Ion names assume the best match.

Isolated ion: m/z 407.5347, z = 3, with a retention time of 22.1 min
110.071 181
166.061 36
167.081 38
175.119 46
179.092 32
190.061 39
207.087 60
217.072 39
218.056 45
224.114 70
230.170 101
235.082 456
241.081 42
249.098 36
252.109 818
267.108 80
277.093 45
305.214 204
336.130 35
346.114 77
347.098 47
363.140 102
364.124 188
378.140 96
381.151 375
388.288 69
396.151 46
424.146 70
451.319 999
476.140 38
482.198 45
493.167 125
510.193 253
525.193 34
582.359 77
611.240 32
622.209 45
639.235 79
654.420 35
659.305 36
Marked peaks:
451.319  y1 +K(tmtpro)
582.359  y2 +M
252.109  b2 +NH
381.151  b3 +E
510.193  b4 +E
639.235  b5 +E
235.082  b2-17
363.140  b3-18
364.124  b3-17
493.167  b4-17
622.209  b5-17
224.114  a2
482.198  a4
611.240  a5
249.098  internal HE-18
267.108  internal HE
378.140  internal HEE-18
396.151  internal HEE
525.193  internal HEEE
110.071  immonium H
305.214  whole tag
Candidate: NHEEEMK(tmtpro)
Match confidence: almost certain, 98%
Molecular formula: C44[13C]7H82N12[15N]2O18S | Monoisotopic mass: 1219.5828 Da | Intensity explained: 82% | Bond coverage: 5 of 6 | Residues the ladder does not order: N1-H2

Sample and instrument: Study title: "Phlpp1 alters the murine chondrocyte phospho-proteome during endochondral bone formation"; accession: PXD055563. The biological material was derived from Mus musculus. Sample conditions: material: chondrocytes; extract: total protein (unenriched); fraction: 03. Proteins were subjected to digestion with trypsin. Instrument = Orbitrap Fusion Lumos.